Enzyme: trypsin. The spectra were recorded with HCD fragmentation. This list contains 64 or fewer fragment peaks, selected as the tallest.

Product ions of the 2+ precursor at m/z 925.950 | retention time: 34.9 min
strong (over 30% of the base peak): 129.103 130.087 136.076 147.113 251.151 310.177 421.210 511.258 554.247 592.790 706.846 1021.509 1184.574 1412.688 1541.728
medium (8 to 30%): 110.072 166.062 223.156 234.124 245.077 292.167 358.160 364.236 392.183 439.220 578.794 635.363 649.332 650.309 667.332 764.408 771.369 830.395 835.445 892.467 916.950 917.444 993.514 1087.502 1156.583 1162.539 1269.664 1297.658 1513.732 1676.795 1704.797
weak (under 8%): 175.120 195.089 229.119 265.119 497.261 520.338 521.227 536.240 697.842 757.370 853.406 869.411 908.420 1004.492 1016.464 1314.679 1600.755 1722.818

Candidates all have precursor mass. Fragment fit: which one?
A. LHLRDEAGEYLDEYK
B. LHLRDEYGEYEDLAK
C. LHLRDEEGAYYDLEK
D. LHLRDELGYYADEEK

LHLRDEAGEYLDEYK, listed as A. Totals of matched b and y ions: 28 for A, 10 for B, 16 for C and 10 for D.

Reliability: 99%
Interpreted peaks: 110.07 = immonium H | 129.10 = y1-H2O | 130.09 = y1-NH3 | 136.08 = immonium Y | 147.11 = y1 | 223.16 = a2 | 229.12 = LD internal | 245.08 = DE internal | 251.15 = b2 | 292.17 = y2-H2O | 310.18 = y2 | 358.16 = LDE internal | 364.24 = b3 | 392.18 = YLD internal | 421.21 = y3-H2O | 439.22 = y3 | 511.26 = b9 2+ | 520.34 = b4 | 521.23 = EYLD internal | 536.24 = y4-H2O | 554.25 = y4 | 592.79 = b10 2+ | 635.36 = b5 | 649.33 = b11 2+ | 650.31 = y5-NH3 | 667.33 = y5 | 697.84 = b12-H2O 2+ | 706.85 = b12 2+ | 764.41 = b6 | 771.37 = b13 2+ | 830.40 = y6 | 835.45 = b7 | 869.41 = y14 2+ | 892.47 = b8 | 916.95 = prec-H2O 2+ | 917.44 = prec-NH3 2+ | 993.51 = a9 | 1004.49 = b9-NH3 | 1016.46 = y8 | 1021.51 = b9 | 1087.50 = y9 | 1156.58 = a10 | 1184.57 = b10 | 1269.66 = a11 | 1297.66 = b11 | 1412.69 = b12 | 1513.73 = a13 | 1541.73 = b13 | 1600.76 = y13 | 1676.80 = a14 | 1704.80 = b14